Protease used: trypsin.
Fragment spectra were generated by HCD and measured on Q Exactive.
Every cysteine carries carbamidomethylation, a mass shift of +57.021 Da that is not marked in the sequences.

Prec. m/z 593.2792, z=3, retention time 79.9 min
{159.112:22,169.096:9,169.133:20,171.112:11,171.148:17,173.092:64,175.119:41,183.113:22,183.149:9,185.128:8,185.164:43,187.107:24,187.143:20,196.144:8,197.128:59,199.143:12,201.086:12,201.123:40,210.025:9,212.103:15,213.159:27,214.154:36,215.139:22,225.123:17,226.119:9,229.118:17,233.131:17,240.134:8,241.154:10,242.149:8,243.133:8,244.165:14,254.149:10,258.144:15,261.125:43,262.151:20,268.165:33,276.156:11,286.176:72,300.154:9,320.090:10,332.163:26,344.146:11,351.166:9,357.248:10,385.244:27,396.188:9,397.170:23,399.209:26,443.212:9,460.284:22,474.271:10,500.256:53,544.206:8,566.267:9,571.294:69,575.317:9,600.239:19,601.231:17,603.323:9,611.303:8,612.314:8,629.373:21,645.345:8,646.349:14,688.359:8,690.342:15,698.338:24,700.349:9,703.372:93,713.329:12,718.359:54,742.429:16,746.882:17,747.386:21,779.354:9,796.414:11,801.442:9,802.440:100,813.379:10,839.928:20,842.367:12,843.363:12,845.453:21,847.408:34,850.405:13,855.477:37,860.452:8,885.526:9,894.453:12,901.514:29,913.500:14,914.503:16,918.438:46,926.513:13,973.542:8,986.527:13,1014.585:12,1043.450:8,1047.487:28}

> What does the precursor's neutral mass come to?
In daltons, 1776.816, from (m/z − 1.00728) × 3.

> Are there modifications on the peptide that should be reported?
Yes - oxidation on M5.

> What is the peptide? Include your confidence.
QLGDM[+15.9949]GLEAEFATHSR - very strong

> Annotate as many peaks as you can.
175.119 is y1, 214.154 is a2, 225.123 is b2-NH3, 242.149 is b2, 262.151 is y2, 300.154 is int GLE, 320.090 is int GDM[+15.9949], 351.166 is y6-NH3^2, 396.188 is b4-H2O, 397.170 is b4-NH3, 399.209 is y3, 443.212 is int LEAE, 500.256 is y4, 544.206 is b5-NH3, 571.294 is y5, 600.239 is b6-H2O, 601.231 is b6-NH3, 700.349 is y6-H2O, 713.329 is b7-H2O, 718.359 is y6, 842.367 is b8-H2O, 843.363 is b8-NH3, 847.408 is y7, 918.438 is y8, 1047.487 is y9

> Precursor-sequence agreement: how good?
The computed m/z is 593.2773; the error is therefore +3.2 ppm.

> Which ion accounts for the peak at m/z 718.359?
Assignment for m/z 718.359: y6, i.e. the last 6 residues (FATHSR), charge 1+.